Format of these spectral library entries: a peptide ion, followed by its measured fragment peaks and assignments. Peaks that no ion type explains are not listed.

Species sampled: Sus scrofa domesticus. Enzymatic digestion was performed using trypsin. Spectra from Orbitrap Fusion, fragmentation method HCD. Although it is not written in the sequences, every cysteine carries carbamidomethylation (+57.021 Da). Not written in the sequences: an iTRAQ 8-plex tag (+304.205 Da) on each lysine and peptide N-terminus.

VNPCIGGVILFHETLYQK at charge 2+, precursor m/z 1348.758
110.07 : 72 "H immonium"
376.28 : 175 "a1"
404.28 : 661 "b1"
451.31 : 265 "y1"
490.32 : 107 "a2"
518.32 : 999 "b2"
562.35 : 85 "y2-NH3"
579.38 : 113 "y2"
615.37 : 92 "b3"
742.44 : 170 "y3"
747.40 : 71 "a4"
775.40 : 151 "b4"
956.56 : 125 "y5"
1085.61 : 81 "y6"
1101.60 : 176 "b8"
1214.68 : 70 "b9"
1222.65 : 120 "y7"
1369.73 : 95 "y8"
Chance of being right: 99%